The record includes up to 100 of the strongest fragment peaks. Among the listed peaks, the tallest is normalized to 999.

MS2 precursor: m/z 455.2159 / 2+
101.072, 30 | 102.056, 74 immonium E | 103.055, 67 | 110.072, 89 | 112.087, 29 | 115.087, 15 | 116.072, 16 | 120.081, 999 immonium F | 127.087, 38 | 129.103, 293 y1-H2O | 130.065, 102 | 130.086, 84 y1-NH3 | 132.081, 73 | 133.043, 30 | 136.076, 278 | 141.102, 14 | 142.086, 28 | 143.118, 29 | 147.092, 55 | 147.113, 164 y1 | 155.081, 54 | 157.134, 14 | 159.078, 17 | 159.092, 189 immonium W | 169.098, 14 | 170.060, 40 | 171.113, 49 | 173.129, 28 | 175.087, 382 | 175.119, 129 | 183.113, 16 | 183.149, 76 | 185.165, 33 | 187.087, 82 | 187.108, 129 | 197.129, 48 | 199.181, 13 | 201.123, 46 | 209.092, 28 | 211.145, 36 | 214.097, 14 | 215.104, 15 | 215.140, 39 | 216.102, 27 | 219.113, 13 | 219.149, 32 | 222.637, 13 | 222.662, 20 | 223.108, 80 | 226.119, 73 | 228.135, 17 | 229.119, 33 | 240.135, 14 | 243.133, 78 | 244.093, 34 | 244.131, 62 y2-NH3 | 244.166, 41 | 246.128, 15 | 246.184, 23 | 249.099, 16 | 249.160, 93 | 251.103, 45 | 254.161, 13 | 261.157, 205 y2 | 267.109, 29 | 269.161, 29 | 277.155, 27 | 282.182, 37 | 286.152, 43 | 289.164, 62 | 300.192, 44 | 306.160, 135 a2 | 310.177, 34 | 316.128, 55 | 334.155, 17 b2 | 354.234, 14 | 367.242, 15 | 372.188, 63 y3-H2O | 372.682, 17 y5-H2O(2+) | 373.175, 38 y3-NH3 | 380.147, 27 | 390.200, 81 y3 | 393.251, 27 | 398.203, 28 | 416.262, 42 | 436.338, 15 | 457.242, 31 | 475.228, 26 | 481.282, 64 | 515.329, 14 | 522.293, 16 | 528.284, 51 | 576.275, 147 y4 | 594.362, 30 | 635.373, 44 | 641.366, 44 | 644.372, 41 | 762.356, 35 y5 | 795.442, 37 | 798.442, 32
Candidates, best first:
* FWWENK, 98%
Mods: none
Calculated monoisotopic mass: 908.4181 Da
Error: -0.9 ppm
Bond coverage: 5 of 5
Protein: Centrosomal AT-AC splicing factor (CENATAC, Q86UT8)
Species: Homo sapiens
Neutral mass: 908.417 Da
Residues the ladder does not order: none

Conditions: The sample was sourced from Homo sapiens. Recorded for this sample: material: colon tissue; method: LC-MS/MS, Q Exactive HF. The sample was digested using trypsin. Frag. method: HCD.